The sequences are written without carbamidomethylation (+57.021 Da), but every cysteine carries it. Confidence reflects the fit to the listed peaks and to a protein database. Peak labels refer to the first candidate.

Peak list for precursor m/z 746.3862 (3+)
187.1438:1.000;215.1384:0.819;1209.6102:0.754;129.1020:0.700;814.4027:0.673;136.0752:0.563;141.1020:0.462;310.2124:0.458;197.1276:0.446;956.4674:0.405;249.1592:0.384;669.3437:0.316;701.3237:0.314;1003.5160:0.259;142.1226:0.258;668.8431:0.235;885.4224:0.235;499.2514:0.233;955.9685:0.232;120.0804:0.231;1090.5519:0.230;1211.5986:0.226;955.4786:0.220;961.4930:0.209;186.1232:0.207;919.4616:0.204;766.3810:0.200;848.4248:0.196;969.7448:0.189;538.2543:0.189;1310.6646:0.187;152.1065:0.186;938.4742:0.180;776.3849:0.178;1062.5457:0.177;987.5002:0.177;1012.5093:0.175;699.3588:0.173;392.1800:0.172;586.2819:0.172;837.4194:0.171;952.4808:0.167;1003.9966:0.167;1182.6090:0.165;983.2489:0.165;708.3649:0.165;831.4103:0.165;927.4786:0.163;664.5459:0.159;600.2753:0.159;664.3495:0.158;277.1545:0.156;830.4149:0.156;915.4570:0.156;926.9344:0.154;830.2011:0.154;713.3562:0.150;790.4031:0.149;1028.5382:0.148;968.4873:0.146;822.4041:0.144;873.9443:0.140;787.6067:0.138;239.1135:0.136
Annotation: 499.2514 y4, 586.2819 y5 +S, 699.3588 y6 +L, 814.4027 y7 +D, 885.4224 y8 +A, 956.4674 y9 +A, 1209.6102 y12 +PGV, 1310.6646 y13 +T, 873.9443 y17++, 955.4786 y18++ +Y, 1062.5457 y20++ +TL, 215.1384 b2 +LT, 927.4786 b8, 1028.5382 b9 +T, 1182.6090 b11 +PG, 938.4742 b18++, 197.1276 b2-H2O, 310.2124 b3-H2O, 187.1438 a2, 239.1135 internal HT, 249.1592 internal LY-CO, 277.1545 internal LY, 392.1800 internal LYD, 136.0752 imm(Y)
Candidate peptides:
1) LTLYDIAHTPGVAADLSHIET (99%)
Chemical formula: C100H157N25O33; Backbone bonds with an ion: 14 of 20; Precursor neutral mass: 2236.137 Da; Peptide ends: one end was not made by the enzyme; Residues whose order the peaks leave open: D5-H8, P10-G11, I19-T21

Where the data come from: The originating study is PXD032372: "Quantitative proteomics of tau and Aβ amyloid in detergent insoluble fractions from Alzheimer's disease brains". This sample is of Homo sapiens origin. Recorded for this sample: material: frontal cortex; clinical group: Alzheimer's disease. Enzyme used for proteolysis: Lys-N. Note that the data were acquired on Orbitrap Eclipse with HCD fragmentation.